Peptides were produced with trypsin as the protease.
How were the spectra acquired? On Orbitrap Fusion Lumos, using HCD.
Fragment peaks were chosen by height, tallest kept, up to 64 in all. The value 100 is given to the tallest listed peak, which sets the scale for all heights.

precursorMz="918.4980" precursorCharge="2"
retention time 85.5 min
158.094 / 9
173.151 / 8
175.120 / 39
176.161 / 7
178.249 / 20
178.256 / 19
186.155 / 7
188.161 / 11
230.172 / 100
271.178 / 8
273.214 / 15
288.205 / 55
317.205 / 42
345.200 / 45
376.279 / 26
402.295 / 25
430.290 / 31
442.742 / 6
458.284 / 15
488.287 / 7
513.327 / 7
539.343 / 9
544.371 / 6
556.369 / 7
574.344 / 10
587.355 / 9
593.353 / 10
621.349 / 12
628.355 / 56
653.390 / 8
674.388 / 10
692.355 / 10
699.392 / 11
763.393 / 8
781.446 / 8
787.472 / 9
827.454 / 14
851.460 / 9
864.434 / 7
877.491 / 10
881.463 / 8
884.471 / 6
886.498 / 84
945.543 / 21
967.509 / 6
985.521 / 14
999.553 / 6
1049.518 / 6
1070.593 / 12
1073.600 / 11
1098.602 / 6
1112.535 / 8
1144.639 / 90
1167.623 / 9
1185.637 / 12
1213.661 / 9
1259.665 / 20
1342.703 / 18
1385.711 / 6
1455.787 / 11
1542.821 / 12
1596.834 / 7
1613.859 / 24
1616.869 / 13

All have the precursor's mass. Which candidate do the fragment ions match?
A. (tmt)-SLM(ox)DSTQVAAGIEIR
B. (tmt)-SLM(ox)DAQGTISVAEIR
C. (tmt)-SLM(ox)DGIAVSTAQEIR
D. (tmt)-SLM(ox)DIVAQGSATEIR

Candidate B. b and y ions that find a matching peak: 8 for A, 15 for B, 7 for C and 7 for D.

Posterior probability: 0.99
Labelled peaks:
158.094: y1-NH3
175.120: y1
230.172: whole tag
271.178: y2-NH3
288.205: y2
317.205: b1
402.295: a2
430.290: b2
488.287: y4
513.327: b3-CH4SO
587.355: y5
628.355: b4-CH4SO
674.388: y6
692.355: b4
699.392: b5-CH4SO
763.393: b5
787.472: y7
827.454: b6-CH4SO
884.471: b7-CH4SO
886.498: parent-CH4SO++
945.543: y9
985.521: b8-CH4SO
1049.518: b8
1073.600: y10
1098.602: b9-CH4SO
1144.639: y11
1185.637: b10-CH4SO
1259.665: y12
1342.703: y13-CH4SO
1455.787: y14-CH4SO